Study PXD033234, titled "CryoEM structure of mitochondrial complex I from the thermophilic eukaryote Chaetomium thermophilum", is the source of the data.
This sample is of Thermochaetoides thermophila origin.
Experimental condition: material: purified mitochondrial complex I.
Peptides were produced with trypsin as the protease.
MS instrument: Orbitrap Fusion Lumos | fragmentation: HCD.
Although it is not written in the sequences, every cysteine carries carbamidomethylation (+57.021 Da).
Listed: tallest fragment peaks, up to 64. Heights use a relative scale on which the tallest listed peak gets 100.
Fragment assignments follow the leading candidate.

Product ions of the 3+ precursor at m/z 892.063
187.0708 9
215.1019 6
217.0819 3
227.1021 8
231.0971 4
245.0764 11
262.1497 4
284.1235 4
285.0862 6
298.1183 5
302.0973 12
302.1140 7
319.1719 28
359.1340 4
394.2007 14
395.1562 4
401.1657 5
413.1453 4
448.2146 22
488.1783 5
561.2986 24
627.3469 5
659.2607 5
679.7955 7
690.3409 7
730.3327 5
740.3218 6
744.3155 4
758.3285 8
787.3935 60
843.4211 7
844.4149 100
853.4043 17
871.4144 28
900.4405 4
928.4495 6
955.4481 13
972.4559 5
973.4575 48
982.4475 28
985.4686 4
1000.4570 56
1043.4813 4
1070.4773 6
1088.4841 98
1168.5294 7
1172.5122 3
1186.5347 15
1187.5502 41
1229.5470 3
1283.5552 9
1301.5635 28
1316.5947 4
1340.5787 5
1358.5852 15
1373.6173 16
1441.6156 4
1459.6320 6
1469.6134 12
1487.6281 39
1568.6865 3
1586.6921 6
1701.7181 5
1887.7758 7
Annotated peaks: 262.1497 -> y2+ +SR, 319.1719 -> y3+ +G, 448.2146 -> y4+ +E, 561.2986 -> y5+ +L, 690.3409 -> y6+ +E, 787.3935 -> y7+ +P, 394.2007 -> y7++, 844.4149 -> y8+ +G, 973.4575 -> y9+ +E, 1088.4841 -> y10+ +D, 1187.5502 -> y11+ +V, 1316.5947 -> y12+ +E, 1373.6173 -> y13+ +G, 659.2607 -> b5+, 758.3285 -> b6+ +V, 871.4144 -> b7+ +L, 1000.4570 -> b8+ +E, 1186.5347 -> b9+ +W, 1301.5635 -> b10+ +D, 1358.5852 -> b11+ +G, 679.7955 -> b11++, 1487.6281 -> b12+ +E, 744.3155 -> b12++, 1586.6921 -> b13+ +V, 1701.7181 -> b14+ +D, 1887.7758 -> b16+ +EG, 955.4481 -> y9-H2O+, 1070.4773 -> y10-H2O+, 740.3218 -> b6-H2O+, 853.4043 -> b7-H2O+, 982.4475 -> b8-H2O+, 1168.5294 -> b9-H2O+, 1283.5552 -> b10-H2O+, 1340.5787 -> b11-H2O+, 1469.6134 -> b12-H2O+, 1568.6865 -> b13-H2O+, 231.0971 -> a2+, 730.3327 -> a6+, 843.4211 -> a7+, 972.4559 -> a8+, 1459.6320 -> a12+, 187.0708 -> GE internal, 215.1019 -> VD internal, 217.0819 -> ED-CO internal, 227.1021 -> PE internal, 245.0764 -> ED internal, 284.1235 -> EGP internal, 302.0973 -> DGE internal, 302.1140 -> WD internal, 359.1340 -> WDG internal, 401.1657 -> DGEV internal, 488.1783 -> EWDG internal
Likeliest peptide: EEDERVLEWDGEVDEGPELEGSR
Conf.: 98%
Modifications: none; Chemical formula: C111H168N30O47; Monoisotopic mass: 2673.1678 Da; Share of listed intensity explained: 94%; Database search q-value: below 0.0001; Protein's organism: Chaetomium thermophilum; Order taken from the database: E1-R5, S22-R23